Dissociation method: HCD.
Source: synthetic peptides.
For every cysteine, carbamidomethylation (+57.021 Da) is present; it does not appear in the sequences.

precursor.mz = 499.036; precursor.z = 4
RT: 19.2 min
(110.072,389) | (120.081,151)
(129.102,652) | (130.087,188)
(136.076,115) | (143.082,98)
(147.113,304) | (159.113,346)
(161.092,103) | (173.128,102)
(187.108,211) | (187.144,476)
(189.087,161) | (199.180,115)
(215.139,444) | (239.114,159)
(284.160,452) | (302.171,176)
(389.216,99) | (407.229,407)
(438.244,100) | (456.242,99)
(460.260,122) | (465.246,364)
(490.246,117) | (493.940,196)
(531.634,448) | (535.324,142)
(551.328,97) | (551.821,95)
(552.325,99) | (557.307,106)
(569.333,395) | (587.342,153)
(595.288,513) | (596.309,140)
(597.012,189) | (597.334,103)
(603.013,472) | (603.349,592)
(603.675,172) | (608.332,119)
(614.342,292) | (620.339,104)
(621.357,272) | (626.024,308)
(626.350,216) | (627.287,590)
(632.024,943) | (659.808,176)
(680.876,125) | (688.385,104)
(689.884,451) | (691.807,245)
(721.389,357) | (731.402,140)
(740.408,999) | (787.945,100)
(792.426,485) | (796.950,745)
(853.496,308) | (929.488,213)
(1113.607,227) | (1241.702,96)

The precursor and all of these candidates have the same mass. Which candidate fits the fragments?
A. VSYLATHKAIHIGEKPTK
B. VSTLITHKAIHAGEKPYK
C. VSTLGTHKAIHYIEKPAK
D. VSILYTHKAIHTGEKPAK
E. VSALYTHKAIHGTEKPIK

VSTLITHKAIHAGEKPYK, listed as B. The matched b and y ions number 4 for A, 22 for B, 8 for C, 4 for D and 4 for E.

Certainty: secure
Ions assigned: y(1) (147.113), y(3) (407.229), y(4) (535.324), y(6) (721.389), y(7) (792.426), y(8) (929.488), y(8)(2+) (465.246), y(10) (1113.607), y(10)(2+) (557.307), y(11) (1241.702), y(11)(2+) (621.357), y(12)(2+) (689.884), y(12)(3+) (460.260), y(13)(2+) (740.408), y(13)(3+) (493.940), y(14)(2+) (796.950), y(14)(3+) (531.634), y(15)(2+) (853.496), y(15)(3+) (569.333), y(16)(3+) (603.013), y(17)(3+) (632.024), b(2) (187.108), y(1)-18 (129.102), y(1)-17 (130.087), y(3)-18 (389.216), y(8)-18(2+) (456.242), y(12)-18(2+) (680.876), y(13)-18(2+) (731.402), y(14)-18(2+) (787.945), a(2) (159.113), ST-28 internal (161.092), TL-28 internal (187.144), ST internal (189.087), TL internal (215.139), TH internal (239.114), STL-18 internal (284.160), STL internal (302.171), THKA internal (438.244), imm. H (110.072), imm. Y (136.076), y(16)(3+) isotope (603.349)